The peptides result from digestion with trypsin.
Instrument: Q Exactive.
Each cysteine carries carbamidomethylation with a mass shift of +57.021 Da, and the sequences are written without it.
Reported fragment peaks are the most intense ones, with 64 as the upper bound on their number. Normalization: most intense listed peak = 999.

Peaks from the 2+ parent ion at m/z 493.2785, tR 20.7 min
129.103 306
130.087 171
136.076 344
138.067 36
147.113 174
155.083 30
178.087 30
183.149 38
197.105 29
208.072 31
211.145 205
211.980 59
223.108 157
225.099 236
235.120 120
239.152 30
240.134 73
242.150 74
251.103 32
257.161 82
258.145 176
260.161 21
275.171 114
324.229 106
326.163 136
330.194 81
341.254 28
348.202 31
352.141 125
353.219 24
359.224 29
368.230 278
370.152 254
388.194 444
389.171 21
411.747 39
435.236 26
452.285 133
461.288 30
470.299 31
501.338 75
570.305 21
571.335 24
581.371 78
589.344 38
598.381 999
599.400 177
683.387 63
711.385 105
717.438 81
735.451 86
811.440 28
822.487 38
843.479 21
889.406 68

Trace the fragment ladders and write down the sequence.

From precursor m/z 493.2785 and charge 2+, the neutral mass comes to 984.542 Da.

y series from the C-terminal end, starting value H2O + H+ (19.018):
y1 147.113: +128.095 = K
y2 275.171: +128.058 = Q
y4 501.338: +226.167 = maybe L/I + L/I
y6 735.451: +234.113 = a gap (could be A + Y, or F + S, or H + P, in either order)
y7 822.487: +87.036 = S
Gap between the last y ion and the whole peptide (MH+): 163.06 = Y

b ions: N-terminus first, starting mass one proton (1.007):
b2 251.103: +250.096 = a gap (could be S + Y, in either order)
b(n) 711.385: +460.282 = residues not identified by this step
Last b -> MH+ - H2O (whole peptide): 256.15 = a gap (could be K + Q, in either order)

Partial sequence: YS[234.113 Da][226.167 Da]QK.

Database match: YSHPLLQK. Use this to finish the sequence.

HP accounts for the 234.113 gap (calc. 234.112).
LL accounts for the 226.167 gap (calc. 226.168).
The whole peptide comes to 984.539 Da, against 984.542 measured.

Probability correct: 99%
Peak labels:
- y1-18, 129.103
- y1-17, 130.087
- immonium Y, 136.076
- y1, 147.113
- int PL-28, 183.149
- int SH-28, 197.105
- int PL, 211.145
- a2, 223.108
- int SH, 225.099
- int HP, 235.120
- int LQ, 242.150
- b2, 251.103
- y2-18, 257.161
- y2-17, 258.145
- y2, 275.171
- int PLL, 324.229
- int HPL, 348.202
- y6^2, 368.230
- b3-18, 370.152
- y7^2, 411.747
- int SHPL, 435.236
- int PLLQ, 452.285
- int HPLL, 461.288
- y4, 501.338
- y5-17, 581.371
- a6, 683.387
- b6, 711.385
- y6, 735.451
- y7, 822.487